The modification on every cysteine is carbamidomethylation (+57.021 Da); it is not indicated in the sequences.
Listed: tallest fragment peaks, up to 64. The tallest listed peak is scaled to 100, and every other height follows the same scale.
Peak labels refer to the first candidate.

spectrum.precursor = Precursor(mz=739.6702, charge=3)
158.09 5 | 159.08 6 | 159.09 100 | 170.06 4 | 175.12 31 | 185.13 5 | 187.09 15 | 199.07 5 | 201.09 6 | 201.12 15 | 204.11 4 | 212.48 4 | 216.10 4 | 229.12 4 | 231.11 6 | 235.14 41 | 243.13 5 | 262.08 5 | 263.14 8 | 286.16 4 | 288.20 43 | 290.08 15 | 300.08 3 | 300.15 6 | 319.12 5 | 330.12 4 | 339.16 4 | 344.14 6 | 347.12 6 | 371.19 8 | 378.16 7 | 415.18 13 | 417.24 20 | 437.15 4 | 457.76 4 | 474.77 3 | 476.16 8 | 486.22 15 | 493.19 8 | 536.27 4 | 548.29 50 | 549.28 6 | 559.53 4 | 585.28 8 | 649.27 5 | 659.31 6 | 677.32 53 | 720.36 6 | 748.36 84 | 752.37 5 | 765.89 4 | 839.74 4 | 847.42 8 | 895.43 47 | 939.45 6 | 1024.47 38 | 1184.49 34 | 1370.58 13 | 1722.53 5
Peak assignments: 158.09 y1-NH3, 159.09 W immonium, 175.12 y1, 185.13 internal LA, 201.09 internal AE, 201.12 internal DL-CO, 229.12 internal DL, 235.14 a2, 243.13 internal EL, 262.08 internal CE-CO, 263.14 b2, 286.16 internal VW, 288.20 y2, 290.08 internal CE, 300.15 internal DLA, 319.12 internal WC-CO, 339.16 y5++, 344.14 internal DDL, 347.12 internal WC, 371.19 internal DLAA, 378.16 b3, 415.18 internal DDLA, 417.24 y3, 437.15 internal CEF, 476.16 internal WCE, 493.19 b4, 548.29 y4, 659.31 b6-H2O, 677.32 b6, 748.36 b7, 847.42 b8, 895.43 y7, 1024.47 y8, 1184.49 y9, 1370.58 y10
Leading candidate: YVDDLAAVWCEFAEMELR (99%)
Chemical formula: C99H145N23O31S2; Precursor error: -1.4 ppm; Intensity explained: 84%; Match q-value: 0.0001; Source protein: Pre-mRNA-splicing factor SYF1 (TRIADDRAFT_21689, B3RP50); Order not fixed by the main ion series: Y1-V2, L5-A6, F12-A13

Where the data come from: The sample originates from Trichoplax sp. H2. FASP digestion of pooled Trichoplax (10 or 30 animals), 0.8-3 ug peptide, nanoLC 75 cm C18 column with 460 min gradient, Q Exactive Plus. Conditions of this sample: material: whole animals. Cleavage enzyme: trypsin. Fragment ions were generated by HCD.